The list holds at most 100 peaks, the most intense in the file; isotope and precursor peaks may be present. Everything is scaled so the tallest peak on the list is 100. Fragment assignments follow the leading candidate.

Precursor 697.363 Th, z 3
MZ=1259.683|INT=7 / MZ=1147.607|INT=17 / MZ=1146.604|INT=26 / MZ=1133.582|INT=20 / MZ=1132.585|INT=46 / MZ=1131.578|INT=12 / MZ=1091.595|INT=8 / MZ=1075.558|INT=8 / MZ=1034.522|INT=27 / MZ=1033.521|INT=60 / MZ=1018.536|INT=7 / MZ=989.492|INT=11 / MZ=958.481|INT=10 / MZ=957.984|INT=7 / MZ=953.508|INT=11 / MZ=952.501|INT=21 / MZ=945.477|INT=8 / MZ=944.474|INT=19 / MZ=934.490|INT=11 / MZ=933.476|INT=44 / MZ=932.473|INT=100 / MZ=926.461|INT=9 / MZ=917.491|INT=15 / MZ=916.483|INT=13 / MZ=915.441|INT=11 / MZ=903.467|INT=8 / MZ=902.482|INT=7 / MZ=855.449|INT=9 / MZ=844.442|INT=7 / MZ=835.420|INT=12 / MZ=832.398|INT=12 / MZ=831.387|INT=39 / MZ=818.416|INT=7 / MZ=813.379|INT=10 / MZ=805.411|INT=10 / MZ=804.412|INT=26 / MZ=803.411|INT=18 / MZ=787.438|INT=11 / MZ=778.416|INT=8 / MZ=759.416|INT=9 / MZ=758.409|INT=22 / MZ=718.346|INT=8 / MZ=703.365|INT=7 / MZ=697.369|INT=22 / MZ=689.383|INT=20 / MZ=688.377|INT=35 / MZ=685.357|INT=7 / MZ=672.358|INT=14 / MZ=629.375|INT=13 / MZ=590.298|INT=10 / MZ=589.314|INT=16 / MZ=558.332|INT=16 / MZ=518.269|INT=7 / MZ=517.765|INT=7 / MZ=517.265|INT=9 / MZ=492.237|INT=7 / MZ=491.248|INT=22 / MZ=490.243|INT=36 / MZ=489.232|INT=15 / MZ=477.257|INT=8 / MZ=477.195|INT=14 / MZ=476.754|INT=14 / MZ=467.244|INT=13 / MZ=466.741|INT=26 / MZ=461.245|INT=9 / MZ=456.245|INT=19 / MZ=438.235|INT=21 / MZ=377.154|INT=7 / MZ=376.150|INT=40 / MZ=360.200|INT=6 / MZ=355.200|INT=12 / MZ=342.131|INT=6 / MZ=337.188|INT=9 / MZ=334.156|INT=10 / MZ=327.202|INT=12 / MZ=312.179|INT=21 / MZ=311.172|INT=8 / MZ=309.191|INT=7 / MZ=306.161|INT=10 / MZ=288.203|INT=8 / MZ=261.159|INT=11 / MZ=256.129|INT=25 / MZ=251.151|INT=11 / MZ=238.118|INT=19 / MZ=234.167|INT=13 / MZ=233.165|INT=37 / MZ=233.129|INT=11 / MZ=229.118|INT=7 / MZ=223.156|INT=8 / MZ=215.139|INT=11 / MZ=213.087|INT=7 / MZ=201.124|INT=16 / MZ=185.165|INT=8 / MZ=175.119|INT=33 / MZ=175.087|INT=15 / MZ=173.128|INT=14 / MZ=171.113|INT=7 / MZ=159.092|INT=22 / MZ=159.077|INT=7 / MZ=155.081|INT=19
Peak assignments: 155.08 = b(2); 175.12 = y(1); 238.12 = b(3)-H2O; 256.13 = b(3); 327.20 = a(4); 337.19 = b(4)-H2O; 355.20 = b(4); 376.15 = int PYD; 377.15 = int PYD M+1; 438.24 = b(5)-H2O; 456.25 = b(5); 466.74 = y(7)^2; 467.24 = y(7)^2 M+1; 477.20 = int TPYD; 489.23 = int PYDI; 517.27 = y(8)^2; 517.77 = y(8)^2 M+1; 518.27 = y(8)^2 M+2; 672.36 = y(5); 703.37 = int PYDIIT; 813.38 = b(8)-H2O; 831.39 = b(8); 832.40 = b(8) M+1; 835.42 = y(6); 915.44 = y(7)-NH3; 916.48 = a(9); 926.46 = b(9)-H2O; 932.47 = y(7); 933.48 = y(7) M+1; 944.47 = b(9); 945.48 = b(9) M+1; 958.48 = b(17)^2; 1033.52 = y(8); 1034.52 = y(8) M+1; 1146.60 = y(9); 1147.61 = y(9) M+1; 1259.68 = y(10)
Putative peptide: PGTVTPYDIITPYNHFVR (almost certain, 99%)
Modifications: none; Theoretical neutral mass: 2089.0633 Da; Bonds covered: 11 of 17; Source protein: Phosphomannomutase/phosphoglucomutase (algC, Q1CYA1); Taxon: Myxococcus xanthus; Order not shown by the fragments: P1-G2, P6-D8, N14-V17

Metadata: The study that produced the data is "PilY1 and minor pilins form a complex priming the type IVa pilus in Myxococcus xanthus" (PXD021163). Origin (species): Myxococcus xanthus DK 1622. Conditions of this sample: strain: DK1622 derivative. Protease used: trypsin. Instrument | Q Exactive.